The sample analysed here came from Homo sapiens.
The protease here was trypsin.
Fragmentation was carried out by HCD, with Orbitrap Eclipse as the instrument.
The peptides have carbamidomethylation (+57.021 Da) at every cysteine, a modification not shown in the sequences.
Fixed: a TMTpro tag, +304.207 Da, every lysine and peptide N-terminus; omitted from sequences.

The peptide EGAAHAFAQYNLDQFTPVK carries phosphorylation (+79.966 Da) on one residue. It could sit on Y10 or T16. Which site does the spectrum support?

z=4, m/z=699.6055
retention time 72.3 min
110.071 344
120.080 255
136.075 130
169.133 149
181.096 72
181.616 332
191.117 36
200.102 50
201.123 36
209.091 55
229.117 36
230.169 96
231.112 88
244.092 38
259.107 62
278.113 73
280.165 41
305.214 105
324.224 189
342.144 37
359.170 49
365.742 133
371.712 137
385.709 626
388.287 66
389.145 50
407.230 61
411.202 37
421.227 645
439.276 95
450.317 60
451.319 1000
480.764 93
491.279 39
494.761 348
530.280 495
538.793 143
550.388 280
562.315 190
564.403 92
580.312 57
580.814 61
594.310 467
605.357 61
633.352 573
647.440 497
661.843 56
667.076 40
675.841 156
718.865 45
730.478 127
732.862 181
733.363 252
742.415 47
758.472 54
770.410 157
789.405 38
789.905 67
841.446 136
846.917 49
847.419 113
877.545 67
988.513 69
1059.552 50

b10(2+) at 675.841, b11(2+) at 732.862 and b13(2+) at 846.917 will fit T16 but will not fit Y10. The modification is placed on T16, which gives EGAAHAFAQYNLDQFT[Phospho]PVK.

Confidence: very strong
Marked peaks: 110.071 = Imm-H | 120.080 = Imm-F | 136.075 = Imm-Y | 200.102 = int. AQ | 201.123 = int. LD-28 | 229.117 = int. LD | 244.092 = int. DQ | 278.113 = int. YN | 305.214 = tag ion | 324.224 = y3(2+) | 365.742 = y4-98(2+) | 385.709 = b5(2+) | 421.227 = b6(2+) | 439.276 = y5-98(2+) | 451.319 = y1 | 491.279 = b2 | 494.761 = b7(2+) | 530.280 = b8(2+) | 550.388 = y2 | 562.315 = b3 | 594.310 = b9(2+) | 605.357 = a4 | 633.352 = b4 | 647.440 = y3 | 675.841 = b10(2+) | 730.478 = y4-98 | 732.862 = b11(2+) | 733.363 = b11(2+) isotope | 742.415 = a5 | 770.410 = b5 | 789.405 = b12(2+) | 789.905 = b12(2+) isotope | 841.446 = b6 | 846.917 = b13(2+) | 877.545 = y5-98 | 988.513 = b7 | 1059.552 = b8